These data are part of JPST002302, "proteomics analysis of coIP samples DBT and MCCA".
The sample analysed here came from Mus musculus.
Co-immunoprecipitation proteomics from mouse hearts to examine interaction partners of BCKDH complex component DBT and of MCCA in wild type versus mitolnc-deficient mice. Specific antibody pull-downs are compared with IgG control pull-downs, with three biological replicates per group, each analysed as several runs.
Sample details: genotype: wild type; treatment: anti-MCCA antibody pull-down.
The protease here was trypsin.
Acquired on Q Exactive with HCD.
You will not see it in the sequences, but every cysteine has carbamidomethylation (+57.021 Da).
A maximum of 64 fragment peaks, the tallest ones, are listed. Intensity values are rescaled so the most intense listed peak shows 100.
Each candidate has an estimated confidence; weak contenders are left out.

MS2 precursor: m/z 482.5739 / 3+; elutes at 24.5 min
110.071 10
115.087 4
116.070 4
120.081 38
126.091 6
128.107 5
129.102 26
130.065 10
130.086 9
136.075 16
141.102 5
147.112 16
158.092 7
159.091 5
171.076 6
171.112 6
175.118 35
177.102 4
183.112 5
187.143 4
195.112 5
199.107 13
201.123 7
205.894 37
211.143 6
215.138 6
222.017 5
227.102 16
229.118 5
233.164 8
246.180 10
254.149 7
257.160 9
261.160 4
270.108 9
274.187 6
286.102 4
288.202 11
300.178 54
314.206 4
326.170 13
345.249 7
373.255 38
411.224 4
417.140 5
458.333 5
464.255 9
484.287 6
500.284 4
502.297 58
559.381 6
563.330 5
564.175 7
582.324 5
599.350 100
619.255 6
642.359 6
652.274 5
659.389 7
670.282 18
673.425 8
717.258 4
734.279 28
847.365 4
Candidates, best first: {"[Acetyl]-KM[Oxidation]WDDLPEVVR": "60%", "[Acetyl]-KMW[Oxidation]DDLPEVVR": "20%", "anything else": "20%"}
The peaks do not settle the modification site.
Measured neutral mass: 1444.700 Da
Interpreted peaks, taking the likeliest candidate:
158.092: y1-NH3
159.091: immonium W
171.112: b1
175.118: y1
199.107: internal PE-CO
201.123: internal DL-CO
211.143: internal LP
227.102: internal PE
229.118: internal DL
254.149: b2-CH4SO
257.160: y2-NH3
274.187: y2
300.178: y5++
326.170: internal DLP
373.255: y3
417.140: internal WDD
484.287: y4-H2O
502.297: y4
564.175: internal M[Oxidation]WDD
582.324: y5-NH3
599.350: y5
619.255: b4
670.282: b5-CH4SO
717.258: b5-NH3
734.279: b5
847.365: b6